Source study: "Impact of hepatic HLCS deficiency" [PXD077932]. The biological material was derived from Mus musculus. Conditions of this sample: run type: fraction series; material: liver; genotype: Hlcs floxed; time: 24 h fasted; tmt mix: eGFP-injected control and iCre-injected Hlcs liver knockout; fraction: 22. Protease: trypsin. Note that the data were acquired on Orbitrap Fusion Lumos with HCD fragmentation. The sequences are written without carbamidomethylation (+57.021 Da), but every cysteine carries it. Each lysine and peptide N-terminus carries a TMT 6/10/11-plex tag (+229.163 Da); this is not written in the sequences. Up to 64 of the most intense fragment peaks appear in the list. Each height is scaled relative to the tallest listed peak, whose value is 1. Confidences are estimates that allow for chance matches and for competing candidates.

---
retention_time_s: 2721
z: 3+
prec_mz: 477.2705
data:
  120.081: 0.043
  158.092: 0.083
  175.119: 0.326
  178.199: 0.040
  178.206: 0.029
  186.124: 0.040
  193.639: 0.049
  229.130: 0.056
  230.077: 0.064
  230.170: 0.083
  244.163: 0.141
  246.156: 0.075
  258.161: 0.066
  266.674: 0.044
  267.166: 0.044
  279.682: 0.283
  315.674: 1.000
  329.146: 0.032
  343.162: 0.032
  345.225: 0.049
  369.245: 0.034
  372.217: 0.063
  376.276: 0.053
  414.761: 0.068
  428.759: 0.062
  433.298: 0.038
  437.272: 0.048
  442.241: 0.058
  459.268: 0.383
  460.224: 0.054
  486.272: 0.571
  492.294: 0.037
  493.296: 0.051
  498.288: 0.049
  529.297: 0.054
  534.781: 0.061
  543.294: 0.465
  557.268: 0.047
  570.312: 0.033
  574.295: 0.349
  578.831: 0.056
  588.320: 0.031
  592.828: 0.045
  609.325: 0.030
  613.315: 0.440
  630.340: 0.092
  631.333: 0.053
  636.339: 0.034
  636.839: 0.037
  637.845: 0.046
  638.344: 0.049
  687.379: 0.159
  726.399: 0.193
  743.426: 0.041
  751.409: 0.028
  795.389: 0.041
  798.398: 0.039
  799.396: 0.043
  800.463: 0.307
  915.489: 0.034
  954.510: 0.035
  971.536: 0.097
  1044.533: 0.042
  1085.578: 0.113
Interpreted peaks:
mz,ion
175.119,y1 +R
574.295,y4 +RDQ
687.379,y5 +L
800.463,y6 +L
915.489,y7 +D
630.340,b4
743.426,b5 +L
158.092,y1-17
557.268,y4-17
498.288,b7-17^2
Match: STPDLLRDQR
Confidence in the match: 85%
Alternatives: STPDLLDRQR (confidence 10%)
Modifications: only the fixed ones
Theoretical neutral mass: 1428.7888 Da
Precursor mass error: +0.6 ppm
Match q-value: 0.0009
Protein: Cingulin (Cgn, P59242)
Taxon: Mus musculus